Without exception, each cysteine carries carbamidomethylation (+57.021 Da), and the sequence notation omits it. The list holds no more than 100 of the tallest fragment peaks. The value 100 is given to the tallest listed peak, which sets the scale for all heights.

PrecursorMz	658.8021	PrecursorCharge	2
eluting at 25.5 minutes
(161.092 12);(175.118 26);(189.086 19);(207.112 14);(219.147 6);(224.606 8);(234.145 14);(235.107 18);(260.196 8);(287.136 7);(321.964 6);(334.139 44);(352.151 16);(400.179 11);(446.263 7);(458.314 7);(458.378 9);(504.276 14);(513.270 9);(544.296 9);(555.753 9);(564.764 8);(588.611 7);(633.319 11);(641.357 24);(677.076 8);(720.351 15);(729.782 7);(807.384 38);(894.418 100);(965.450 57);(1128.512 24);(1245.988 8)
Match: STYASSSEGNVSK
Estimated probability: 99%
Mods: none
Monoisotopic mass: 1315.5892 Da
Precursor error: +0.3 ppm
Share of listed intensity explained: 73%
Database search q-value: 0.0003
From protein: Mannose-1-phosphate guanyltransferase (mpg, O66933)
Protein positions: 596-608
Taxon: Aquifex aeolicus
Specificity: one end was not made by the enzyme
Matched peaks:
mz,ion
161.092,a2
189.086,b2
207.112,internal-YA-CO
234.145,y2
235.107,internal-YA
334.139,b3-H2O
352.151,b3
400.179,internal-EGNV
504.276,y5
555.753,y11-H2O^2
564.764,y11^2
633.319,y6
720.351,y7
807.384,y8
894.418,y9
965.450,y10
1128.512,y11

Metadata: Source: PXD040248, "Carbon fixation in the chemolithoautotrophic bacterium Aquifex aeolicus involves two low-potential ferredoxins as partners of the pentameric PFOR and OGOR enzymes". The sample was taken from Aquifex aeolicus. The sample: strain: VF5; material: cells; medium: SME mineral medium with thiosulfate under H2/CO2; time: late exponential phase; extract: total protein extract (5% SDS), S-Trap digestion. Proteolytic enzyme: trypsin. Instrument used: Q Exactive. Fragmentation used: HCD.